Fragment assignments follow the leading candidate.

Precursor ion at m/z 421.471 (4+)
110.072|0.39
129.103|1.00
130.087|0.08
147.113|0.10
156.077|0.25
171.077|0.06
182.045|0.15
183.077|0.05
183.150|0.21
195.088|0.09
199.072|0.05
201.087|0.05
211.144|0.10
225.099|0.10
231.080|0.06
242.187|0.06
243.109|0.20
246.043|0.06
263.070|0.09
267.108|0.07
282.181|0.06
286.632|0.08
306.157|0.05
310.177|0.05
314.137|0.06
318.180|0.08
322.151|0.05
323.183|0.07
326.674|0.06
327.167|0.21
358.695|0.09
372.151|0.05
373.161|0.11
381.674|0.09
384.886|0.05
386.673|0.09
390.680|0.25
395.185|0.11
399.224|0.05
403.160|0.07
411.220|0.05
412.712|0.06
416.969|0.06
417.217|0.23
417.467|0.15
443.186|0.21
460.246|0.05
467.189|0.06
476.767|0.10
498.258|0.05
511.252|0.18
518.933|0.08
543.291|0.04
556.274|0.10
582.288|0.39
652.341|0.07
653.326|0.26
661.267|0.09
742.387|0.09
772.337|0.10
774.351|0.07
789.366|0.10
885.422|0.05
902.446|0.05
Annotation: 110.072: Imm-H, 156.077: y1, 225.099: y2-H2O, 243.109: y2, 282.181: int. PLA, 286.632: b5-NH3++, 306.157: b3-NH3, 322.151: b6-NH3++, 323.183: b3, 327.167: y6++, 372.151: y3, 386.673: b7-NH3++, 395.185: b7++, 416.969: precursor-H2O++++, 417.217: precursor-NH3++++, 417.467: precursor-NH3++++ isotope, 443.186: y4, 460.246: b4, 467.189: int. HEAE, 498.258: int. PLAQ(deam)S, 518.933: y14+++, 556.274: y5, 653.326: y6, 772.337: b7-NH3, 789.366: b7, 885.422: b8-NH3, 902.446: b8
Peptide matches:
#1 KGHHEAEIKPLAQ(deam)SH 0.99
Modifications: deamidation on Q13
Molecular formula: C73H115N23O23
Theoretical neutral mass: 1681.8536 Da
Matched intensity: 42%
Bond coverage: 11 of 14
From protein: Myoglobin (MB, P02144)
Residues: 80-94
Residues whose order the peaks leave open: G2-H3, E5-E7

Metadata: The specimen is from Homo sapiens. Fragmentation method: HCD.